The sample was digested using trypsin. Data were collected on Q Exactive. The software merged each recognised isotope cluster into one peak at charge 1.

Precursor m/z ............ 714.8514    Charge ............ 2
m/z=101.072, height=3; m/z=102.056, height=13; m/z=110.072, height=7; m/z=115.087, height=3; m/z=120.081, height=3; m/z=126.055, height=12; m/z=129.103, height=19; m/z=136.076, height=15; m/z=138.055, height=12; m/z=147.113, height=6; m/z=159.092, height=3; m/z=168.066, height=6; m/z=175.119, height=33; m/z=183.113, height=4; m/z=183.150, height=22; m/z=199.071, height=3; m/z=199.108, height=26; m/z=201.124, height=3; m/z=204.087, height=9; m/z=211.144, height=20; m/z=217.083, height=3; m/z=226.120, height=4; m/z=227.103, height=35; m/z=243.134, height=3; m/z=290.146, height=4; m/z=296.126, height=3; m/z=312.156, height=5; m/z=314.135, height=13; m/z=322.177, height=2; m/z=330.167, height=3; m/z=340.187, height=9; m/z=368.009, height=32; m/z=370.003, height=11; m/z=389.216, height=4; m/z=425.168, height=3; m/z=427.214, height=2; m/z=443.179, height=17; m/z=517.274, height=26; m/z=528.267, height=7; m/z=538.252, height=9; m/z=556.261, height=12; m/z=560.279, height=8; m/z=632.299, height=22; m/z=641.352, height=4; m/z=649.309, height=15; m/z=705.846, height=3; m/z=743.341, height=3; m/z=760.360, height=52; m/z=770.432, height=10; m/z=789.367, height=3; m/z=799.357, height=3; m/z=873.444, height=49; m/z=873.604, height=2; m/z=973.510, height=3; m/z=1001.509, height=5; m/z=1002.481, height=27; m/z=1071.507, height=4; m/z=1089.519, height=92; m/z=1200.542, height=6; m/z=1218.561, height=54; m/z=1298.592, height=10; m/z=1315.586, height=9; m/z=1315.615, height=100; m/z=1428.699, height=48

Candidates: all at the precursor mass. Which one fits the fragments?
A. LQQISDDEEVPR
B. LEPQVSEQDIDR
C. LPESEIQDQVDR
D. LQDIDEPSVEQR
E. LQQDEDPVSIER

Option C, LPESEIQDQVDR.

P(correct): 99%
Marked peaks:
  1315.615 y11+
  1089.519 y9+
  1218.561 y10+
  760.360 y6+
  873.444 y7+
  1428.699 p+
  227.103 int PE
  175.119 y1+
  1002.481 y8+
  517.274 y4+
  199.108 int PE-CO
  632.299 y5+
  183.150 a2+
  211.144 b2+
  443.179 int PESE
  649.309 y11-H2O++
  314.135 int PES
  102.056 Imm-E
  556.261 b5+
  1298.592 y11-NH3+
  340.187 b3+
  538.252 b5-H2O+
  528.267 a5+
  1200.542 y10-H2O+
  312.156 int SEI-H2O
  1071.507 y9-H2O+
  389.216 y3+
  290.146 y2+
  243.134 int EI
  101.072 Imm-Q
  217.083 int ES
  705.846 p-H2O++
  296.126 int PES-H2O
  199.071 int ES-H2O
  330.167 int SEI
  322.177 b3-H2O+